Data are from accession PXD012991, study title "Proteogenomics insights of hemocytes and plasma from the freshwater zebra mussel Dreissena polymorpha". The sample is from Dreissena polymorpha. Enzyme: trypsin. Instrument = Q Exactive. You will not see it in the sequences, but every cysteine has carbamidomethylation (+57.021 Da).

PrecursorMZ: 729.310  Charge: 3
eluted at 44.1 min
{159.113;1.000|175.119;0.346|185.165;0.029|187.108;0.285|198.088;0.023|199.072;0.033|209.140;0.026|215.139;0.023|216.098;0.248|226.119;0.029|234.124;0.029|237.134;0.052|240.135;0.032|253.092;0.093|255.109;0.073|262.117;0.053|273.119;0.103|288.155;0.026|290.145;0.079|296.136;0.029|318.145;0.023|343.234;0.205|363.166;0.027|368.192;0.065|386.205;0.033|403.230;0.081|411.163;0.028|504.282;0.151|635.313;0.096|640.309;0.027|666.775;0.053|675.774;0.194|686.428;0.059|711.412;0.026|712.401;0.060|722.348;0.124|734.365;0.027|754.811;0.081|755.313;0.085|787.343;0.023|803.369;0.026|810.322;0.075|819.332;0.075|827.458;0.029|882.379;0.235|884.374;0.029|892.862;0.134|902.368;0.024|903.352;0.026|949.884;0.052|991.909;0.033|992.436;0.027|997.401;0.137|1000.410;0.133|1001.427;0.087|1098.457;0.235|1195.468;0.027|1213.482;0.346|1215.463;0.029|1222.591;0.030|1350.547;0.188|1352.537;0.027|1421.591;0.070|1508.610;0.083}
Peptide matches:
- SVTNFESAHDTDCSMTIDR, 0.99
Modified residues: only the fixed ones | Monoisotopic mass: 2184.9052 Da | Matched intensity: 81% | Backbone bonds with an ion: 17 of 18 | Order not shown by the fragments: S1-V2
Ions assigned:
{159.113;1.000 [a2]|175.119;0.346 [y1]|185.165;0.029 [n/a]|187.108;0.285 [b2]|198.088;0.023 [int. TN-H2O]|199.072;0.033 [n/a]|209.140;0.026 [n/a]|215.139;0.023 [int. TI]|216.098;0.248 [int. TN]|226.119;0.029 [n/a]|234.124;0.029 [int. NF-CO]|237.134;0.052 [n/a]|240.135;0.032 [n/a]|253.092;0.093 [int. HD]|255.109;0.073 [n/a]|262.117;0.053 [int. NF]|273.119;0.103 [y2-NH3]|288.155;0.026 [b3]|290.145;0.079 [y2]|296.136;0.029 [int. SAH]|318.145;0.023 [n/a]|343.234;0.205 [n/a]|363.166;0.027 [int. TNF]|368.192;0.065 [n/a]|386.205;0.033 [y3-NH3]|403.230;0.081 [y3]|411.163;0.028 [int. SAHD]|504.282;0.151 [y4]|635.313;0.096 [y5]|640.309;0.027 [n/a]|666.775;0.053 [y11-H2O++]|675.774;0.194 [y11++]|686.428;0.059 [n/a]|711.412;0.026 [n/a]|712.401;0.060 [n/a]|722.348;0.124 [y6]|734.365;0.027 [n/a]|754.811;0.081 [y13++]|755.313;0.085 [y13++ 13C]|787.343;0.023 [n/a]|803.369;0.026 [n/a]|810.322;0.075 [y14-H2O++]|819.332;0.075 [y14++]|827.458;0.029 [n/a]|882.379;0.235 [y7]|884.374;0.029 [n/a]|892.862;0.134 [y15++]|902.368;0.024 [n/a]|903.352;0.026 [n/a]|949.884;0.052 [y16++]|991.909;0.033 [n/a]|992.436;0.027 [n/a]|997.401;0.137 [y8]|1000.410;0.133 [y17++]|1001.427;0.087 [n/a]|1098.457;0.235 [y9]|1195.468;0.027 [y10-H2O]|1213.482;0.346 [y10]|1215.463;0.029 [n/a]|1222.591;0.030 [n/a]|1350.547;0.188 [y11]|1352.537;0.027 [n/a]|1421.591;0.070 [y12]|1508.610;0.083 [y13]}